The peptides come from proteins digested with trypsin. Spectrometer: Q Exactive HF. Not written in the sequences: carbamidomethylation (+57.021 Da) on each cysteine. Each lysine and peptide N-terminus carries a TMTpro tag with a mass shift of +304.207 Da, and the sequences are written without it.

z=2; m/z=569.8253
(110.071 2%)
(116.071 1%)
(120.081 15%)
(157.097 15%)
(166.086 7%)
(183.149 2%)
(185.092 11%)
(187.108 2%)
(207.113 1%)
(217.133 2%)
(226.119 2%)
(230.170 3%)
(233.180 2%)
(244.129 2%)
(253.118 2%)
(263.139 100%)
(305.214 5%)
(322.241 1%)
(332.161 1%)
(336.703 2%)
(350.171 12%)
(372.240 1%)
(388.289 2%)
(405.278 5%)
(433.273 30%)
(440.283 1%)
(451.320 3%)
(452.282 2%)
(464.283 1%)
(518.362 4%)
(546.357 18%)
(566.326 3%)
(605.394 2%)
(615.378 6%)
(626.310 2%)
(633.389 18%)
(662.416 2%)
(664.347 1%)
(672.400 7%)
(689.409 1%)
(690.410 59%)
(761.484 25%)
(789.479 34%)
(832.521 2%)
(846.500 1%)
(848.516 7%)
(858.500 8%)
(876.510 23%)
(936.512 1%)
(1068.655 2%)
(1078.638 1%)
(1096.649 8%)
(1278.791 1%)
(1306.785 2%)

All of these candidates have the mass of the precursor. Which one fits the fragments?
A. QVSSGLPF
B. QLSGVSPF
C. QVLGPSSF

QLSGVSPF, labeled B. b and y ions matched: 4 for A, 9 for B and 3 for C.

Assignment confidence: high
Annotation:
  120.08 imm(F)
  157.10 internal-GV
  166.09 y1
  185.09 internal-SP
  187.11 internal-VS
  226.12 internal-SGV-H2O
  244.13 internal-SGV
  263.14 y2
  305.21 cleaved tag
  332.16 y3-H2O
  350.17 y3
  405.28 a1
  433.27 b1
  518.36 a2
  546.36 b2
  605.39 a3
  615.38 b3-H2O
  633.39 b3
  662.42 a4
  672.40 b4-H2O
  690.41 b4
  761.48 a5
  789.48 b5
  848.52 a6
  858.50 b6-H2O
  876.51 b6